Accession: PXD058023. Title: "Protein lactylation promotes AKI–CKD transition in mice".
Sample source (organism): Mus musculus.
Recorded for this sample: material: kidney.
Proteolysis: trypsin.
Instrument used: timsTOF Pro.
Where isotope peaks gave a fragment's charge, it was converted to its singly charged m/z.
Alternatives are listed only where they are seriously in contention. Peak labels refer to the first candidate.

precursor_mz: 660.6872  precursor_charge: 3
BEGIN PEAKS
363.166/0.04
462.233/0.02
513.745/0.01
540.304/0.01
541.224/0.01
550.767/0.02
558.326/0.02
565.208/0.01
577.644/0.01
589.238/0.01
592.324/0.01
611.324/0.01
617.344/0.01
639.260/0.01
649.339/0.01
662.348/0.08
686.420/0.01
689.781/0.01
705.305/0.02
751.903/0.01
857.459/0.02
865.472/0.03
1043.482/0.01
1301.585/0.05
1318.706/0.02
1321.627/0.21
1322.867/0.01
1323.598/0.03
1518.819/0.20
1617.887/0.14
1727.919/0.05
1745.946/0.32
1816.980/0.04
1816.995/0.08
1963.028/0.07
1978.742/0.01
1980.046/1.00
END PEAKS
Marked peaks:
- 558.326: y5
- 686.420: y6
- 611.324: y11++
- 1318.706: y12
- 1518.819: y13
- 1617.887: y14
- 1745.946: y15
- 1816.980: y16
- 363.166: b3
- 462.233: b4
- 662.348: b5
- 1727.919: y15-H2O
- 1980.046: prec
Proposed peptide: YAQVK[+72.0211]PDGTYVKPLSNK
Est. probability: 90%
Next best: n/a
Mods: lactylation on K5
Theoretical neutral mass: 1979.0364 Da
Error: +1.7 ppm
Share of listed intensity explained: 74%